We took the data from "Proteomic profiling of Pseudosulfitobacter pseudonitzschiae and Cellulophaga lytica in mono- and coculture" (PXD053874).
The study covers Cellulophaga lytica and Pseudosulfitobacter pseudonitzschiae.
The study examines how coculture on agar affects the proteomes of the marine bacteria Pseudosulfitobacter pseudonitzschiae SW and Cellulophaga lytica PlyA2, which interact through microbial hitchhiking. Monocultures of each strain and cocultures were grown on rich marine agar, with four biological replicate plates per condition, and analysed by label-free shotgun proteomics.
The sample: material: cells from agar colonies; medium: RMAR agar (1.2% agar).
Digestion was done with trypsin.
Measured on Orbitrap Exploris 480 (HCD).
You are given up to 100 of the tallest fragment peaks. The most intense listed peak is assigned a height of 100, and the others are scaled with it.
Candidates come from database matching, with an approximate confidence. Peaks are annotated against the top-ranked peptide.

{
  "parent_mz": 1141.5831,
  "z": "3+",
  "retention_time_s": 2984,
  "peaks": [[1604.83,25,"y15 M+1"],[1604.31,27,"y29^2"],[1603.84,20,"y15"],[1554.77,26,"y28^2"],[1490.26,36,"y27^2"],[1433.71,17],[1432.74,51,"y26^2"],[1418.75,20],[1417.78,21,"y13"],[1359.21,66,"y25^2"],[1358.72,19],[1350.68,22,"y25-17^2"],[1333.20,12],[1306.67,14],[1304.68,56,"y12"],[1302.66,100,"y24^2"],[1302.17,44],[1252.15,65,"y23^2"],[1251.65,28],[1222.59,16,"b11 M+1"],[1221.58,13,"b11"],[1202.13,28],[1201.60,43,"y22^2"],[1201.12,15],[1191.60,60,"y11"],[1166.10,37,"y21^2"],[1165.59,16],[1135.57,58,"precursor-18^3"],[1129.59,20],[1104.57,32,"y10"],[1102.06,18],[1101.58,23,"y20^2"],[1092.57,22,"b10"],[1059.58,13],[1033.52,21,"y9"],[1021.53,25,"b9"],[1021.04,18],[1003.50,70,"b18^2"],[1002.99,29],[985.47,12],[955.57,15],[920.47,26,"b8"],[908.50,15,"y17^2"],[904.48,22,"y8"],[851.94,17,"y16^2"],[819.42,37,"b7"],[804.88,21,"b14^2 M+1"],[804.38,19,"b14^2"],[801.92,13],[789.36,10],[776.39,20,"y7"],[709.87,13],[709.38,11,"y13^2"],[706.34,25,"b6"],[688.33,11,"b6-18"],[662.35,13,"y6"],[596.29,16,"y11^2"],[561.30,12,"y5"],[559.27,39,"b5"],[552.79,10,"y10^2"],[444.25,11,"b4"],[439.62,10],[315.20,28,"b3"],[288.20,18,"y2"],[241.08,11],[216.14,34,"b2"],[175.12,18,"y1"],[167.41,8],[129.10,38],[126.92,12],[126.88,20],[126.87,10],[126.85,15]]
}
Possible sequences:
1) SKVEDFLTTAEEQEIVN(deam)AIISAEKNTSGEIR (80%)